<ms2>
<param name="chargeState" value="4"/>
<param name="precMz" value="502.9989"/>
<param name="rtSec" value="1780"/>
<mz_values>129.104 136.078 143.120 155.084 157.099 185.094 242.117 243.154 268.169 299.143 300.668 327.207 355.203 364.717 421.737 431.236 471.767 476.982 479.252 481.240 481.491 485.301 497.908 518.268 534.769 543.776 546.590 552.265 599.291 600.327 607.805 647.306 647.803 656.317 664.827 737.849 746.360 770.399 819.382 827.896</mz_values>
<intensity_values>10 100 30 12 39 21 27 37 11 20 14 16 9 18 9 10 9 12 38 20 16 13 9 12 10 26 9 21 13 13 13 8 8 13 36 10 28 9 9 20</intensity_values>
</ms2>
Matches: {"SPGIYYNQENDKN[+0.9840]GRPR": "99%"}
Calculated mass: 2007.9399 Da
Matched intensity: 84%
Cleavages seen: 12 of 16
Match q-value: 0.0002
Stretches of unproven order: N10-D11, G14-R17
Fragment ions: 136.078: imm Y; 155.084: internal-PG; 157.099: a2; 185.094: b2; 242.117: b3; 243.154: y4++; 268.169: internal-PGI; 300.668: y5++; 327.207: a4; 355.203: b4; 364.717: y6++; 431.236: internal-PGIY; 479.252: y8++; 481.240: y16++++; 481.491: y16++++ M+1; 485.301: y4; 497.908: y12+++; 518.268: b5; 534.769: y9-H2O++; 543.776: y9++; 552.265: y13+++; 599.291: y10-NH3++; 600.327: y5; 607.805: y10++; 656.317: y11-NH3++; 664.827: y11++; 737.849: y12-NH3++; 746.360: y12++; 819.382: y13-NH3++; 827.896: y13++

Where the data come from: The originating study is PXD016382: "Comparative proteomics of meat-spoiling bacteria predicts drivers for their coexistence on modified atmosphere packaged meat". Sample details: material: bacterial cells; medium: meat simulation medium; time: exponential growth phase. Digestion was done with trypsin. Acquisition: HCD on Q Exactive HF-X.